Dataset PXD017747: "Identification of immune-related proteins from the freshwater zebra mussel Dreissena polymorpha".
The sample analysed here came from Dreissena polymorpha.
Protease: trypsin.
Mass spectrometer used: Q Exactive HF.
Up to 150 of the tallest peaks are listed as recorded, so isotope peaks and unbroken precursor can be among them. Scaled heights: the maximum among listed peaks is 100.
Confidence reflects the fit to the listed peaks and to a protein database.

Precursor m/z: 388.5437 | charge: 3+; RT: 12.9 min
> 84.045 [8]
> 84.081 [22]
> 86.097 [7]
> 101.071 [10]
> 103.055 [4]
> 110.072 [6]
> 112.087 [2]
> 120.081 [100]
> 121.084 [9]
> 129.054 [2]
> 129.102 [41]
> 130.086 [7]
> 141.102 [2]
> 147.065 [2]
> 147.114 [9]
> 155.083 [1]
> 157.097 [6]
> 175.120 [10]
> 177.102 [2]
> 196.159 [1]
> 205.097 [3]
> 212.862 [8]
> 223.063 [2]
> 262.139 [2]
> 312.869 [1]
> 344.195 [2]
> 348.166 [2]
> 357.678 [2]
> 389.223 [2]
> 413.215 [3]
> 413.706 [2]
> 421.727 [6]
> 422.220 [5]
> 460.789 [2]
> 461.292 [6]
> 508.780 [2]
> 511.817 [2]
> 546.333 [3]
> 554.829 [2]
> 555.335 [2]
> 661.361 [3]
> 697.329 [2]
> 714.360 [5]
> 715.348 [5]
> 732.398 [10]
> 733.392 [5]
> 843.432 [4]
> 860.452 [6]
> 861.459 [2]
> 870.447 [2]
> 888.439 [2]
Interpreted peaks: 147.114: y1 | 262.139: y2 | 546.333: y4 | 661.361: y5 | 732.398: y6 | 860.452: y7 | 508.780: y9++ | 205.097: b2 | 129.102: y1-H2O | 130.086: y1-NH3 | 843.432: y7-NH3 | 421.727: y7-H2O++ | 422.220: y7-NH3++ | 177.102: a2 | 157.097: internal-GV | 84.045: Q-NH3 immonium | 84.081: K-NH3 immonium | 101.071: Q immonium | 112.087: R-NH3 immonium | 120.081: F immonium | 121.084: F immonium 13C | 861.459: y7 13C
Interpretation: FGVQADRKDK (confident, 99%)
PTMs: none | Formula: C50H82N16O16 | Theoretical neutral mass: 1162.6095 Da | Matched intensity: 74% | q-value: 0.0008 | From protein: SH3 domain-containing protein (DPMN_053026, A0A9D4CMY5) | Protein positions: 126-135 | Protein's organism: Dreissena polymorpha | Precursor neutral mass: 1162.609 Da | Stretches of unproven order: R7-K8